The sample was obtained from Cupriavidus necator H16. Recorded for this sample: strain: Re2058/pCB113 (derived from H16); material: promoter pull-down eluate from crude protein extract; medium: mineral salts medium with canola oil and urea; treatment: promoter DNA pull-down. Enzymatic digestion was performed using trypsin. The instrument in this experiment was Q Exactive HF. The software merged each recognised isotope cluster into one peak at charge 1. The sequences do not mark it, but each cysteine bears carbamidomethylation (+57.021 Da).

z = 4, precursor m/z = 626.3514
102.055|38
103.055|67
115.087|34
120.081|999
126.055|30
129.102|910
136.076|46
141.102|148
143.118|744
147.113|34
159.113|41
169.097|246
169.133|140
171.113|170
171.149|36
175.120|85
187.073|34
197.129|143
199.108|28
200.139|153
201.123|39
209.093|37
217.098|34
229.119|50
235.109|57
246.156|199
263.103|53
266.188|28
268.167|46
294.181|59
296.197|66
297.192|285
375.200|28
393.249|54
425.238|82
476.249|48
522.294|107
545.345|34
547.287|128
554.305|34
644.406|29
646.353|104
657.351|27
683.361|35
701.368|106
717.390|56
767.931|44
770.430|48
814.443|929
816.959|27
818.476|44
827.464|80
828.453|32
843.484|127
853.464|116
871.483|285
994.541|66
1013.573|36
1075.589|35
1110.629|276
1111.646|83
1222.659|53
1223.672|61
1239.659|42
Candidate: GLFGARPATPPVVEPAKPAVATEAR 99%
Calculated mass: 2501.3754 Da
Backbone bonds with an ion: 15 of 24
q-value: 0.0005
Organism: Cupriavidus necator
Residues whose order the peaks leave open: G1-L2, F3-G4, A5-A8, P11-V13, A16-K17, T22-E23
What each peak is:
102.055,Imm-E
120.081,Imm-F
141.102,internal PA-CO
143.118,a2
169.097,internal PA
169.133,internal PV-CO
171.113,b2
175.120,y1
197.129,internal PV
199.108,internal TP
200.139,internal AK
201.123,internal VE-CO
229.119,internal VE
246.156,y2
268.167,internal PAV
294.181,internal PPV
296.197,internal PVV
297.192,internal PAK
375.200,b4
393.249,internal PPVV
425.238,internal PVVE
476.249,y4
522.294,internal PPVVE
547.287,y5
646.353,y6
717.390,y7
767.931,y15++
770.430,b8
814.443,y8
843.484,a9
853.464,b9-H2O
871.483,b9
1013.573,y10
1110.629,y11
1239.659,y12